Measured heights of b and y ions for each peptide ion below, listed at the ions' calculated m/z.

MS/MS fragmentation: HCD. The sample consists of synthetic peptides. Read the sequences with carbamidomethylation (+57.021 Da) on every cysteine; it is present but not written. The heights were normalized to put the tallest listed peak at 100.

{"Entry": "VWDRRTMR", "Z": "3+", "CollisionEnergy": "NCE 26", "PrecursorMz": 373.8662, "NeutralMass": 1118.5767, "moz": [175.119,282.158,357.196,360.208,401.182,407.207,417.722,510.761], "int": [46,16,7,100,15,15,20,13], "ann": ["y1+","y4++","b5++","y5++","b3+","y3+","y6++","y7++"]}

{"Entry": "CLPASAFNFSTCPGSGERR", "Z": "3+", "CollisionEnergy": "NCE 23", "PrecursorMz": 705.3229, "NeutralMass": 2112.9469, "moz": [274.122,371.175,529.244,627.288,684.310,757.844,793.362,836.878,872.397,920.923,977.465], "int": [18,1,1,1,1,2,2,6,4,100,1], "ann": ["b2+","b3+","b5+","y11++","y12++","y13++","y14++","y15++","y16++","y17++","y18++"]}

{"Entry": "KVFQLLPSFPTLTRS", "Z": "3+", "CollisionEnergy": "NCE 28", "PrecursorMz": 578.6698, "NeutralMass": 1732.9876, "moz": [106.050,228.171,262.151,308.694,337.695,363.199,365.237,375.239,411.229,413.763,457.279,476.283,503.272,530.813,559.814,577.330,616.382,629.863,674.383,729.466,803.454,821.452,908.484,913.551,1005.536,1060.619], "int": [1,1,1,2,100,6,5,1,10,2,1,11,24,1,2,20,25,1,87,42,1,5,5,21,16,24], "ann": ["y1+","b2+","y2+","b5++","y6++","y3+","b6++","b3+","y7++","b7++","b8++","y4+","y9++","b9++","y10++","y5+","b5+","b11++","y6+","b6+","y14++","y7+","y8+","b8+","y9+","b9+"]}

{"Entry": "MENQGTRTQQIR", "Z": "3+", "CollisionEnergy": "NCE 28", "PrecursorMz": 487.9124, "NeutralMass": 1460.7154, "moz": [175.119,261.090,288.203,375.133,401.238,416.262,451.762,480.273,503.192,544.302,601.323,645.368,665.845], "int": [2,14,1,2,2,1,2,24,1,15,100,1,64], "ann": ["y1+","b2+","y2+","b3+","y6++","y3+","y7++","y8++","b4+","y9++","y10++","y5+","y11++"]}

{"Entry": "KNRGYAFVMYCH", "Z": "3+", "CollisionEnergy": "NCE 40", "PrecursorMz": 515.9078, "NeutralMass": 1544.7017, "moz": [156.077,310.169,316.107,345.688,399.246,419.222,456.268,468.756,479.171,534.276,610.211,619.331,690.368,709.280,837.437,936.505], "int": [100,1,17,3,1,3,1,1,8,1,6,2,6,2,4,2], "ann": ["y1+","b5++","y2+","b6++","b3+","b7++","b4+","b8++","y3+","b9++","y4+","b5+","b6+","y5+","b7+","b8+"]}

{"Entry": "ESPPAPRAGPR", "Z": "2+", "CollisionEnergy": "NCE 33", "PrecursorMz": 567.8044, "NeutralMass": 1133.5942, "moz": [175.119,217.082,272.172,327.196,329.193,362.714,400.230,411.187,411.241,459.767,482.225,503.283,653.384,724.421,735.378,821.474,863.437,918.527,960.490], "int": [6,2,1,3,2,1,3,1,3,75,1,100,3,1,2,6,1,2,3], "ann": ["y1+","b2+","y2+","y6++","y3+","y7++","y4+","b4+","y8++","y9++","b5+","y10++","y6+","y7+","b7+","y8+","b9+","y9+","b10+"]}

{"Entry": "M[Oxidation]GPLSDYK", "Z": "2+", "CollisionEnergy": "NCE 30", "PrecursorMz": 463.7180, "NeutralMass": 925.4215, "moz": [147.113,205.064,302.117,310.176,361.690,425.203,512.235,617.260,625.319,722.372,779.393], "int": [41,23,7,100,27,8,37,6,16,43,31], "ann": ["y1+","b2+","b3+","y2+","y6++","y3+","y4+","b6+","y5+","y6+","y7+"]}

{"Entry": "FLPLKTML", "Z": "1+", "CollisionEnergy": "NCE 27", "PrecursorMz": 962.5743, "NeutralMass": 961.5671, "moz": [261.160,358.213,492.285,599.392,700.439,702.422,831.480], "int": [13,17,32,8,37,100,23], "ann": ["b2+","b3+","y4+","b5+","b6+","y6+","b7+"]}